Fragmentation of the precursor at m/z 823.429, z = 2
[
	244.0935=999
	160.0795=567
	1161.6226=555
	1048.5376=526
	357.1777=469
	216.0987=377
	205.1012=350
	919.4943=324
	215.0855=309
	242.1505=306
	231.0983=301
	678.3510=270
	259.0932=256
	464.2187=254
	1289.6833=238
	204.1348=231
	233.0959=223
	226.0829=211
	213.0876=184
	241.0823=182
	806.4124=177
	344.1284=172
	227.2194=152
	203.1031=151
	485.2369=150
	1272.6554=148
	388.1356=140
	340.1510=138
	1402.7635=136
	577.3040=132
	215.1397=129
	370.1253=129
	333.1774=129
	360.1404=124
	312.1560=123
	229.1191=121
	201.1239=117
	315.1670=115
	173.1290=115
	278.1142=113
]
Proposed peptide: NELQIELQTLMQ[Deamidated]GK
Certainty: firm
Other candidates: none
PTMs: deamidation on Q12
Molecular formula: C70H120N18O25S
Calculated mass: 1644.8393 Da
Explained intensity: 61%
Bond coverage: 11 of 13
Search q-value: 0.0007
Protein: Myosin-9 isoform X1 (myh9b, A0AC58J082)
Position in protein: 1230-1243
Taxon: Danio rerio
Observed mass: 1644.843 Da
Residues whose order the peaks leave open: N1-E2, G13-K14
Matched peaks:
204.1348,y2+
215.1397,int TL
216.0987,a2+
226.0829,b2-H2O+
242.1505,int LQ
244.0935,b2+
315.1670,y3-H2O+
333.1774,y3+
340.1510,b3-NH3+
357.1777,b3+
464.2187,y4+
485.2369,b4+
577.3040,y5+
678.3510,y6+
806.4124,y7+
919.4943,y8+
1048.5376,y9+
1161.6226,y10+
1272.6554,y11-NH3+
1289.6833,y11+
1402.7635,y12+

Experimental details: The origin of the sample is Danio rerio. Digestion protease: trypsin. Fragmentation: HCD.